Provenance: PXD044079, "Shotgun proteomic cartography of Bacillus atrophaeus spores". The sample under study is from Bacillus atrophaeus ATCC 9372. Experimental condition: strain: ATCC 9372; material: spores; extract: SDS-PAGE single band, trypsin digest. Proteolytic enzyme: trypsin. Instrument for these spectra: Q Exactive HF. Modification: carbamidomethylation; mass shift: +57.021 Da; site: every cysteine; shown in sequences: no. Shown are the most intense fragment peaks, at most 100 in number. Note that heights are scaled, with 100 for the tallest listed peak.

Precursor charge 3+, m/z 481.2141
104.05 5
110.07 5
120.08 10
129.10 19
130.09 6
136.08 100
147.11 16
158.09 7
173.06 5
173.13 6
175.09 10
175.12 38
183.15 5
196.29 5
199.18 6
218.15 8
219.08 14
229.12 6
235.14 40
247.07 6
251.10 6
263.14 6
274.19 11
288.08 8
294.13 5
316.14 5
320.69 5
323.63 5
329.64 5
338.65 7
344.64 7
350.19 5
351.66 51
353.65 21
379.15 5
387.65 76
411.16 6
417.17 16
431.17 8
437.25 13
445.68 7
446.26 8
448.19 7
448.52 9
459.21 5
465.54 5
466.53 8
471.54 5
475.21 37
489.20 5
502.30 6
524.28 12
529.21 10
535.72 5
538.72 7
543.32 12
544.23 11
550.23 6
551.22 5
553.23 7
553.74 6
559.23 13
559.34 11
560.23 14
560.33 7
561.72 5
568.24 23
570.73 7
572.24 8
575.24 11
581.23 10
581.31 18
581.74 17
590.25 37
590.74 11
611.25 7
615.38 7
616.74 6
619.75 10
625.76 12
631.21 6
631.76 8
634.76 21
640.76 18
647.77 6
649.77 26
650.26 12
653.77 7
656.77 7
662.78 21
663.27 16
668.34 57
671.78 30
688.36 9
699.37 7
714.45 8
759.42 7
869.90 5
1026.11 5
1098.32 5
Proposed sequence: VYSGTLDSGSYVR with a calcium ion in place of two protons (+37.947 Da) (unlocalised) [strong, 90%]
Protein match: Elongation factor G (fusA, A0ABN3ZF15)
Organism: Bacillus atrophaeus
Precursor neutral mass: 1440.620 Da
Fragment matches: 136.08: imm(Y), 158.09: y1-NH3, 175.12: y1, 235.14: a2, 263.14: b2, 274.19: y2, 411.16: y7++, 437.25: y3, 448.19: y12+++, 448.52: y12+++ isotope, 475.21: p-H2O+++, 524.28: y4, 581.31: y5, 590.25: y11++, 662.78: y12-H2O++, 663.27: y12-NH3++, 668.34: y6, 671.78: y12++